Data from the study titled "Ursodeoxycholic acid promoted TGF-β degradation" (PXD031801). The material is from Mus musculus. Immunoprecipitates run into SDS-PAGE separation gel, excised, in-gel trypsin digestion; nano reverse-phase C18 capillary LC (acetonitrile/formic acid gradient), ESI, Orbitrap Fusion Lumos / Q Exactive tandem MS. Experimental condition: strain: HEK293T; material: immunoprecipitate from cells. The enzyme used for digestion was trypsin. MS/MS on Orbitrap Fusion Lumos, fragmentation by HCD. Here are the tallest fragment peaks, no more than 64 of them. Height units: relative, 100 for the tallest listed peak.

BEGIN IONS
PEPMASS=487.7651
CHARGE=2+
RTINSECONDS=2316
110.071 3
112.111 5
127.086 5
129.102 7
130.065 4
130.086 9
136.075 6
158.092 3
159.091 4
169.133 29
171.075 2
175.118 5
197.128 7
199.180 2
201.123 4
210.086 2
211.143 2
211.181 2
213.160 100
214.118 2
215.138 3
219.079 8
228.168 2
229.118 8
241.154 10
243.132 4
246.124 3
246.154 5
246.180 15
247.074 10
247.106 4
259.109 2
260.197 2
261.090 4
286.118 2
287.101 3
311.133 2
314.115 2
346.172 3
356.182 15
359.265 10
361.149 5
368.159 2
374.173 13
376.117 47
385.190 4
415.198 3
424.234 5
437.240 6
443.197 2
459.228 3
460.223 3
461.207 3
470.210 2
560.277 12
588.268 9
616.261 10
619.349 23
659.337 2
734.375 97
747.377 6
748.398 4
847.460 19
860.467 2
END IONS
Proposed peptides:
  [+26.0157]-TIDMELVK (prob. 0.85)
Theoretical neutral mass: 973.5154 Da
Bonds covered: 5 of 7
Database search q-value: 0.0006
Organism: Mus musculus
Measured neutral mass: 973.516 Da
Residues whose order the peaks leave open: M4-E5, V7-K8
What each peak is: 129.102 y1-H2O; 130.086 y1-NH3; 201.123 internal ID-CO; 213.160 a2; 215.138 internal EL-CO; 219.079 internal DM-CO; 229.118 internal ID; 241.154 b2; 243.132 internal EL; 246.180 y2; 247.074 internal DM; 261.090 internal ME; 356.182 b3; 359.265 y3; 374.173 internal MEL; 376.117 internal DME; 424.234 y7^2; 588.268 a5; 616.261 b5; 619.349 y5; 734.375 y6; 847.460 y7